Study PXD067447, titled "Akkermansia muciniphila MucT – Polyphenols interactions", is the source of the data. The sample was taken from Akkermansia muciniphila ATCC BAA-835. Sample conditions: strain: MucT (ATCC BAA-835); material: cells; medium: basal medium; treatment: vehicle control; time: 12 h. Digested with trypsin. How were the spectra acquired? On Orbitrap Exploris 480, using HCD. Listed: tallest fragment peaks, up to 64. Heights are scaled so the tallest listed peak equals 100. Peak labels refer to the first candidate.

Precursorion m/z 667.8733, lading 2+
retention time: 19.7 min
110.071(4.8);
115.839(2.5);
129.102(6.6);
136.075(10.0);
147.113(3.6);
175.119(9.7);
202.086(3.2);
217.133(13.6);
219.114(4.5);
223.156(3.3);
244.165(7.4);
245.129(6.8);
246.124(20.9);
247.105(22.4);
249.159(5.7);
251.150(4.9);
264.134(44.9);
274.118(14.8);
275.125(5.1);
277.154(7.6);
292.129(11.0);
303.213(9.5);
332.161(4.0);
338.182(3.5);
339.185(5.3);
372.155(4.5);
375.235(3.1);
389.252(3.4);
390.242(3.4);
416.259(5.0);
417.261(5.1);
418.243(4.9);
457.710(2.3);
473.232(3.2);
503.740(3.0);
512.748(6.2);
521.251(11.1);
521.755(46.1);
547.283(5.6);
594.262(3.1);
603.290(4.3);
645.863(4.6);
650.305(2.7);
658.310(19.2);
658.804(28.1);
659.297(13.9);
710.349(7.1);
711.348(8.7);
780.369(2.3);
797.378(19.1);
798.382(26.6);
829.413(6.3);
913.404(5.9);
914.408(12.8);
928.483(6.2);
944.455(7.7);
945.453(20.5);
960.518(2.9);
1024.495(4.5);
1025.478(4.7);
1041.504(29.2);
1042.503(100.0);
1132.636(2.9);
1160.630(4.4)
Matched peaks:
y1 +R: 175.119
y3 +TV: 375.235
b2 +IY: 277.154
b3 +L: 390.242
b8: 960.518
b10 +TV: 1160.630
y7-17: 829.413
y8-17: 928.483
a2: 249.159
a10: 1132.636
Y immonium: 136.075
ID: IYLVGREETVR [0.90]
Formula: C59H99N17O18; Error: -2.5 ppm; Explained intensity: 9%; From protein: Phosphate acyltransferase (plsX, B2UMF9); Organism: Akkermansia muciniphila; Measured neutral mass: 1333.732 Da; Order not fixed by the main ion series: I1-Y2, V4-E8, T9-V10
Probable second peptide in the scan: QYPFSYEDRK/2 at m/z 666.82, with y1 147.113, b2 292.129, y2 303.213, y3 418.243, y4 547.283, y5 710.349, y6 797.378, y8 1041.504